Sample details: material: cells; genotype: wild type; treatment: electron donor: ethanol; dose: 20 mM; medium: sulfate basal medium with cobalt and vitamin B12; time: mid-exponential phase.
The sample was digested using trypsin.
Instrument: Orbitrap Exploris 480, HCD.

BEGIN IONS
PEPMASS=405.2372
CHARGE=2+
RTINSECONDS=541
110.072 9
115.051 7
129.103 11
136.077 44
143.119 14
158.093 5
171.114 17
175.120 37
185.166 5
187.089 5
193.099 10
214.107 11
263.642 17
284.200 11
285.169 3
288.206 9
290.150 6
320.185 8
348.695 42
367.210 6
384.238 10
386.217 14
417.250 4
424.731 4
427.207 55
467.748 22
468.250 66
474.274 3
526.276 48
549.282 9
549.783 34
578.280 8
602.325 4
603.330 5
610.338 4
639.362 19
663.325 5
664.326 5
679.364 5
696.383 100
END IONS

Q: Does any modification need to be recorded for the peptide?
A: No modification to report.

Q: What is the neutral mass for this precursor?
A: Using (m/z − 1.00728) × 2, the mass is 808.460 Da.

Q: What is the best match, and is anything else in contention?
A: IGLVHDR
Chance of being right: 99%
Runners-up: -

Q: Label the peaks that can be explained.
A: y(1) (175.120), y(2) (290.150), y(3) (427.207), y(4) (526.276), y(4)^2 (263.642), y(5) (639.362), y(5)^2 (320.185), y(6) (696.383), y(6)^2 (348.695), b(2) (171.114), b(3) (284.200), y(1)-17 (158.093), a(2) (143.119), Imm-H (110.072)

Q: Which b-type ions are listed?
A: b2 and b3.

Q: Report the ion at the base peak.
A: Peak at m/z 696.383, assigned y(6): the last 6 residues (GLVHDR), charge 1+.